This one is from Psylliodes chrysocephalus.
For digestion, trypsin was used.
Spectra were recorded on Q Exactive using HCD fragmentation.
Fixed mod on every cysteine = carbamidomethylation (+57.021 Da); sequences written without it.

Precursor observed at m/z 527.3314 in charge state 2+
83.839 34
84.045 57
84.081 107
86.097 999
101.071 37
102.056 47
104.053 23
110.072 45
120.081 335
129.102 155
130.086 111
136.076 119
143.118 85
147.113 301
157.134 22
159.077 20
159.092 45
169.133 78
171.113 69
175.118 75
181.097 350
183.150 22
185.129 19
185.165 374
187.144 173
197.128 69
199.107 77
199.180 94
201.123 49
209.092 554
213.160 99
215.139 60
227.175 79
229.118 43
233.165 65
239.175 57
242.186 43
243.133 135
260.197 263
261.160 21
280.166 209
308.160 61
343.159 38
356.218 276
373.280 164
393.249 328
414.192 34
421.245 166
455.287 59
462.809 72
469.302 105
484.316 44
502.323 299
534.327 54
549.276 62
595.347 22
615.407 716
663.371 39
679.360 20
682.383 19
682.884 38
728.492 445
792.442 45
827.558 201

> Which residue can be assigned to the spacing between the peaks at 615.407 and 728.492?
The match is leucine or isoleucine (L/I): gap 113.085, residue mass 113.084.

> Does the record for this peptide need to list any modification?
No.

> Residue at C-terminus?
Lysine, written K.

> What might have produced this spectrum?
EPVILEILK (prob. 99%)

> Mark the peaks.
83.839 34 n/a
84.045 57 imm E-H2O
84.081 107 imm K-NH3
86.097 999 imm L/I
101.071 37 n/a
102.056 47 a1
104.053 23 n/a
110.072 45 n/a
120.081 335 n/a
129.102 155 y1-H2O
130.086 111 y1-NH3
136.076 119 n/a
143.118 85 n/a
147.113 301 y1
157.134 22 n/a
159.077 20 n/a
159.092 45 n/a
169.133 78 internal-PV-CO
171.113 69 n/a
175.118 75 n/a
181.097 350 n/a
183.150 22 n/a
185.129 19 n/a
185.165 374 internal-VI-CO
187.144 173 n/a
197.128 69 internal-PV
199.107 77 a2
199.180 94 internal-IL-CO
201.123 49 n/a
209.092 554 b2-H2O
213.160 99 internal-VI
215.139 60 internal-LE-CO
227.175 79 internal-IL
229.118 43 n/a
233.165 65 n/a
239.175 57 n/a
242.186 43 y2-H2O
243.133 135 internal-LE
260.197 263 y2
261.160 21 n/a
280.166 209 n/a
308.160 61 b3-H2O
343.159 38 n/a
356.218 276 internal-ILE
373.280 164 y3
393.249 328 n/a
414.192 34 n/a
421.245 166 b4-H2O
455.287 59 internal-VILE
462.809 72 y8^2+
469.302 105 internal-ILEI
484.316 44 y4-H2O
502.323 299 y4
534.327 54 b5-H2O
549.276 62 n/a
595.347 22 n/a
615.407 716 y5
663.371 39 b6-H2O
679.360 20 n/a
682.383 19 n/a
682.884 38 n/a
728.492 445 y6
792.442 45 n/a
827.558 201 y7

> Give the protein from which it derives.
V-type proton ATPase subunit G (PSYICH_LOCUS2577, A0A9P0CMW5), residues 94 to 102.

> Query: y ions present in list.
y1, y2, y3, y4, y5, y6, y7 and y8.

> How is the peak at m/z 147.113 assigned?
Identity of m/z 147.113: y1 - the last residue (K), charge 1+.

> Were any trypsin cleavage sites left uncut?
It has none.